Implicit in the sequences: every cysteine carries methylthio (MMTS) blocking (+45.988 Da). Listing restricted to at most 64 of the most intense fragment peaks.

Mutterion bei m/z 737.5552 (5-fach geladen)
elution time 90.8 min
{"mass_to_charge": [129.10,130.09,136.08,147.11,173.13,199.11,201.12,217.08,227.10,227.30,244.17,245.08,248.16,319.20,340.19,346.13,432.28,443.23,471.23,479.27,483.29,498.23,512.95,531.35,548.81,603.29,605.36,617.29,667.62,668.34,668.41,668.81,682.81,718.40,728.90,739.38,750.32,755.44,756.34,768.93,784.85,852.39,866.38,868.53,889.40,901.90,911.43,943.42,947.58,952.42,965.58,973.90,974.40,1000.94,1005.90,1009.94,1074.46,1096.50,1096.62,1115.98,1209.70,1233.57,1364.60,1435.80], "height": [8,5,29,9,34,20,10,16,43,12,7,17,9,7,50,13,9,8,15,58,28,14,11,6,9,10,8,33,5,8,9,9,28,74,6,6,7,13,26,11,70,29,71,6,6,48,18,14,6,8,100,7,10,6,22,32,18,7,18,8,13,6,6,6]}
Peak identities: 147.11 y1 +K; 248.16 y2 +T; 319.20 y3 +A; 432.28 y4 +L; 531.35 y5 +V; 668.41 y6 +H; 755.44 y7 +S; 868.53 y8 +L; 965.58 y9 +P; 483.29 y9++; 1096.62 y10 +M; 548.81 y10++; 1209.70 y11 +L; 605.36 y11++; 1435.80 y13 +PE; 718.40 y13++; 479.27 y13+++; 768.93 y14++ +T; 512.95 y14+++; 498.23 b4; 668.34 b6 +IG; 739.38 b7 +A; 911.43 b9 +GD; 1096.50 b11 +QG; 1233.57 b12 +H; 617.29 b12++; 1364.60 b13 +M; 682.81 b13++; 756.34 b14++ +F; 784.85 b15++ +G; 866.38 b16++ +Y; 901.90 b17++ +A; 952.42 b18++ +T; 1009.94 b19++ +D; 1074.46 b20++ +E; 750.32 b21+++ +T; 129.10 y1-H2O; 130.09 y1-NH3; 947.58 y9-H2O; 943.42 b18-H2O++; 1000.94 b19-H2O++; 1115.98 b21-H2O++; 173.13 internal LS-CO; 199.11 internal TP; 201.12 internal LS; 217.08 internal TD; 227.10 internal PE; 245.08 internal ED; 340.19 internal PEL; 346.13 internal TDE; 471.23 internal PELM; 136.08 immonium Y
Ranking:
1. RPEDIGAGDQGHMFGYATDETPELMPLSHVLATK	0.99
Chemical formula: C160H247N43O53S2; Precursor mass error: +0.0 ppm; Order not shown by the fragments: R1-D4, I5-G6, G8-D9, Q10-G11, P22-E23

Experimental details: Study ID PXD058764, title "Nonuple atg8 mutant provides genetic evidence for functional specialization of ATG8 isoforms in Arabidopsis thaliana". The sample derives from Arabidopsis thaliana. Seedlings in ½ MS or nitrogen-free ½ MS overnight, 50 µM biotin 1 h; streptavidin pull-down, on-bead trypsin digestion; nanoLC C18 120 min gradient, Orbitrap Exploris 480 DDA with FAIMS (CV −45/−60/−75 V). The sample: strain: Col-0; material: seedlings, 7-day-old; extract: streptavidin pull-down of biotinylated proteins, on-bead trypsin digest. The peptides come from proteins digested with trypsin. Which instrument and fragmentation? Orbitrap Exploris 480 and HCD.